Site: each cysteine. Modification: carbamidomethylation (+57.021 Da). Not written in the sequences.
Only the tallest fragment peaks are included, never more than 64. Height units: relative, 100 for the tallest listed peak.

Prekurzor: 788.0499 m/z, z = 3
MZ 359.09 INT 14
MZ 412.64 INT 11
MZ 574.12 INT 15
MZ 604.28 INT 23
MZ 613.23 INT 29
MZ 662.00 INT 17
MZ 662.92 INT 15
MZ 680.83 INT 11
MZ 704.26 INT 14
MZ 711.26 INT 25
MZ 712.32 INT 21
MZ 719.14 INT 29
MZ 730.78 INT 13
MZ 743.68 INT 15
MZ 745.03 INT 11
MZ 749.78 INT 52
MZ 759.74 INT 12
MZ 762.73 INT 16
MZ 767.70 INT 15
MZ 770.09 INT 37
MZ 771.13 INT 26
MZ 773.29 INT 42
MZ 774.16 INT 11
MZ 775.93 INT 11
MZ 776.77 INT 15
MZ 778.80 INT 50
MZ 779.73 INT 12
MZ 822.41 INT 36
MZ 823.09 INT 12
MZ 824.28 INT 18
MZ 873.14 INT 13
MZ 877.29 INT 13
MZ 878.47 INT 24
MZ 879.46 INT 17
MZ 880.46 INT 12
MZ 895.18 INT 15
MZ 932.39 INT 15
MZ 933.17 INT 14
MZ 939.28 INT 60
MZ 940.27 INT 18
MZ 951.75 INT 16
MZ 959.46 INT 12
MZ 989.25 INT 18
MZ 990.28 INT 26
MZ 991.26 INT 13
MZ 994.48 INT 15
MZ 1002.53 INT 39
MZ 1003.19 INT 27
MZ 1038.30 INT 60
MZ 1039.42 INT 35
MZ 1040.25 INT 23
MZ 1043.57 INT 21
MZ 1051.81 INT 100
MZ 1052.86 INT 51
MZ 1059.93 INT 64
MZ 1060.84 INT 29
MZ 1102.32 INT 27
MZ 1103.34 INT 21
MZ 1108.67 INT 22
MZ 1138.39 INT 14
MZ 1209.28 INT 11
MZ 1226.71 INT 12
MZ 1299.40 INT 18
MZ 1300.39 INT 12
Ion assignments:
1051.81	b19++
1059.93	y19++
939.28	y8
1038.30	y9
749.78	y20+++
1002.53	y18++
770.09	b14++
822.41	y15++
1039.42	y9 13C
613.23	b11++
719.14	b6
711.26	y6
604.28	b11-H2O++
1108.67	b20++
940.27	y8 13C
824.28	y7
951.75	b17++
574.12	y5
743.68	y13++ or y20-H2O+++
359.09	b3
877.29	b8
412.64	y7++
Putative IDs: {"DKDSCIASYNAVVDLHNAELK": "very strong, 99%"}
Modifications: only the fixed ones; Theoretical neutral mass: 2361.1271 Da; Precursor mass error: +0.3 ppm; Intensity explained: 48%; Bonds covered: 14 of 20; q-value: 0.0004

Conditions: The sample was sourced from Ceratopteris richardii. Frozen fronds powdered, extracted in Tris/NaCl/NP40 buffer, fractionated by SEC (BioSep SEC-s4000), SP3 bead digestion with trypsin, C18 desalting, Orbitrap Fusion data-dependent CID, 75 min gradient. Experimental condition: run type: fraction series; material: frond extract; extract: native extract, size exclusion chromatography. Proteolysis was carried out with trypsin. Data acquired on Orbitrap Fusion. Fragment masses are of low resolution, good to about 0.5 m/z.